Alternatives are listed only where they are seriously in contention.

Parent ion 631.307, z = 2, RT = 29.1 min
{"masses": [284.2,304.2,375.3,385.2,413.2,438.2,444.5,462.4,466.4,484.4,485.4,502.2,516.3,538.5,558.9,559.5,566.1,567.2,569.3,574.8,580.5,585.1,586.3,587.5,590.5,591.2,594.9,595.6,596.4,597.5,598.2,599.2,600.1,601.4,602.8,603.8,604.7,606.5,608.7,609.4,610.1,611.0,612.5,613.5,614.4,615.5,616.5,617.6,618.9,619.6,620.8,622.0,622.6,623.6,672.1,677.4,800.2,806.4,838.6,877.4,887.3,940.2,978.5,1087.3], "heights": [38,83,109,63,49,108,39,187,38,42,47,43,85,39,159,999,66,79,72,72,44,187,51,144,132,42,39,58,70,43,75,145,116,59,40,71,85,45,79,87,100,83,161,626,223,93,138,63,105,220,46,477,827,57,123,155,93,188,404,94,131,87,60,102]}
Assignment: (+42.01)-AVATAESQSAER
Match confidence: high, 99%
Mods: acetylation on the N-terminus
Formula: C50H84N16O22
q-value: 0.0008
Interpreted peaks:
304.2  y2 +ER
375.3  y3 +A
462.4  y4 +S
590.5  y5 +Q
677.4  y6 +S
806.4  y7 +E
877.4  y8 +A
978.5  y9 +T
574.8  y11^2 +VA
284.2  b3 +(+42.01)-AVA
385.2  b4 +T
887.3  b9
438.2  b5-H2O
622.6  precursor-H2O^2

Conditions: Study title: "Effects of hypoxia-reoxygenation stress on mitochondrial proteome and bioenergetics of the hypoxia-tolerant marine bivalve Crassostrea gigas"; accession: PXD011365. Sample: Magallana gigas. Sample conditions: material: gill mitochondria. The peptides result from digestion with trypsin. Method used for fragmentation: CID. Fragment masses are of low resolution, good to about 0.5 m/z.